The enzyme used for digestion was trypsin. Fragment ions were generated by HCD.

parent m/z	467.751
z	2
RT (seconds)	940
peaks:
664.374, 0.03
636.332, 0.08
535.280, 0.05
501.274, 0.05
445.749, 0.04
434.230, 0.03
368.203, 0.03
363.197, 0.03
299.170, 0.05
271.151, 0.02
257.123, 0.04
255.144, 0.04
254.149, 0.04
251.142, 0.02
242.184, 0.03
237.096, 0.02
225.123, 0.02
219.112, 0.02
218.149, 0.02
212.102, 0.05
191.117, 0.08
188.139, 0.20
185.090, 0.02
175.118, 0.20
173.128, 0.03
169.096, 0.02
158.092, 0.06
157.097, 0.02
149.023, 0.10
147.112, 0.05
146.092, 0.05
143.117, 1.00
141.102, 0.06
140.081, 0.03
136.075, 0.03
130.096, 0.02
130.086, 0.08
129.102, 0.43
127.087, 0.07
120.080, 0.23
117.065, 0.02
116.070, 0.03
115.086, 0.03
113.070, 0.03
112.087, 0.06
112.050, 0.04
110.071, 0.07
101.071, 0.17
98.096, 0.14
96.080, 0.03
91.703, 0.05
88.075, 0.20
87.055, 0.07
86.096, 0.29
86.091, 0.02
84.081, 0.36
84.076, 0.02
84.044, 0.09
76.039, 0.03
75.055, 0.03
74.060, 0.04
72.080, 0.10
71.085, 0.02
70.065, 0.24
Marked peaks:
175.118,y1
363.197,y3
434.230,y4
535.280,y5
636.332,y6
299.170,b2
158.092,y1-NH3
143.117,a1
74.060,imm(T)
84.044,imm(Q-NH3)
86.096,imm(L/I)
101.071,imm(Q)
112.087,imm(R-NH3)
Rank 1: [Carbamidomethyl]-LQTTATSR - leaning
Observed mass: 933.487 Da